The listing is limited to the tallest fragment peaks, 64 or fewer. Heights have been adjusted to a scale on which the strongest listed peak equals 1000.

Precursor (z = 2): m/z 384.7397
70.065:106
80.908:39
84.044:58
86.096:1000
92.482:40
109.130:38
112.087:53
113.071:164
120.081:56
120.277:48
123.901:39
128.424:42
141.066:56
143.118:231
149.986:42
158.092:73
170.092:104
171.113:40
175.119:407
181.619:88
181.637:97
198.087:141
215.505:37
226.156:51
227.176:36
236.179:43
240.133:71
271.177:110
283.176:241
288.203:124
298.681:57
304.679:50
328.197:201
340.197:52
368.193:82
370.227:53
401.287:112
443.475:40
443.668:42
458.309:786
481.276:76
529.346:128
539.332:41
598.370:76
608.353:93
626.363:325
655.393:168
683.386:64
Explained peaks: [(86.096, "imm. L/I"), (112.087, "imm. R-NH3"), (113.071, "S[Dehydrated]A-CO internal"), (141.066, "S[Dehydrated]A internal"), (143.118, "a2"), (158.092, "y1-NH3"), (171.113, "b2"), (175.119, "y1"), (198.087, "S[Dehydrated]AG internal"), (227.176, "LL internal"), (240.133, "b3"), (271.177, "y2-NH3"), (288.203, "y2"), (340.197, "a5"), (368.193, "b5"), (401.287, "y3"), (458.309, "y4"), (481.276, "b6"), (529.346, "y5"), (598.370, "y6")]
Proposed peptide: GLS[Dehydrated]AGLLR (90%)
PTMs: dehydration on S3
Formula: C34H61N11O9
Theoretical neutral mass: 767.4654 Da
Matched intensity: 62%
Bonds covered: 6 of 7
Protein: Mitochondrial dicarboxylate/tricarboxylate transporter DTC (DTC, Q9C5M0)
Residues: 68-75
Species: Arabidopsis thaliana
Measured neutral mass: 767.465 Da
Residues the ladder does not order: G1-L2

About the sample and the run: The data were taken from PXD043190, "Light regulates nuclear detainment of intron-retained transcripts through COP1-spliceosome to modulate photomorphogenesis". The sample material stems from Arabidopsis thaliana. Sample details: genotype: DCS2 overexpression (YFP tag); treatment: immunoprecipitation bait DCS2 (YFP tag). The protein sample was treated with trypsin for digestion. Tandem mass spectra were obtained on Orbitrap Fusion by means of HCD fragmentation.